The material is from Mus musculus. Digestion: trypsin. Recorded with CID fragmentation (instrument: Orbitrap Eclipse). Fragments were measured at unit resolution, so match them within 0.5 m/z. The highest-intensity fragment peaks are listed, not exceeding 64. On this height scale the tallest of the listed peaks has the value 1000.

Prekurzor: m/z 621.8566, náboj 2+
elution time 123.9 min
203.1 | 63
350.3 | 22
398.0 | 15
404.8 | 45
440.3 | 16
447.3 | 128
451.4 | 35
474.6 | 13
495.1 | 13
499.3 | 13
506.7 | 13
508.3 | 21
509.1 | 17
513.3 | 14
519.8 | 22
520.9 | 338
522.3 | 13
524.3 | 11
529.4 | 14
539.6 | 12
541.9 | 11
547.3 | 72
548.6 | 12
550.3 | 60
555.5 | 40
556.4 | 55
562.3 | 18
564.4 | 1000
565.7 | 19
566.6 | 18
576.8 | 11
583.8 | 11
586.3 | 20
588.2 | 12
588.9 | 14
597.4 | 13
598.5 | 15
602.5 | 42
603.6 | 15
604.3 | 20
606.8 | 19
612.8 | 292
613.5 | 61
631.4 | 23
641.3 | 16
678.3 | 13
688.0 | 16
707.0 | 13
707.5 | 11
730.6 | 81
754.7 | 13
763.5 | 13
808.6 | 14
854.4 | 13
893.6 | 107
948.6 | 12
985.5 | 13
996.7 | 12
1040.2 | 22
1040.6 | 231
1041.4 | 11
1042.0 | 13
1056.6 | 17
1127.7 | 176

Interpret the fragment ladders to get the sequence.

The precursor is at m/z 621.8566, its charge is 2+, and its neutral mass is 1241.699 Da.

From a start of one proton (1.007), the b ions read from the N-terminal end:
b ion 602.5: +601.5 = tentatively C(+57.02) + H, after taking off the terminal +304.21, order unknown
b ion 730.6: +128.1 = Q
b ion 893.6: +163.0 = Y
b ion 1040.6: +147.0 = F
b ion 1127.7: +87.1 = S
Gap from the last b ion to MH+ - H2O: 97.0 = P

Together the steps give <601.5>QYFSP, with each open stretch written as its mass.

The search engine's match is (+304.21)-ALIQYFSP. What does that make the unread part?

(+304.21)-ALI weighs 601.412, for the gap of 601.5.
Its calculated mass is 1241.698 Da, and the precursor gives 1241.699.

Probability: 99%
Fragment annotation: 203.1 [y2 +SP], 350.3 [y3 +F], 602.5 [b3 +(+304.21)-ALI], 730.6 [b4 +Q], 893.6 [b5 +Y], 1040.6 [b6 +F], 1127.7 [b7 +S], 612.8 [precursor-H2O^2+], 603.6 [b3 isotope]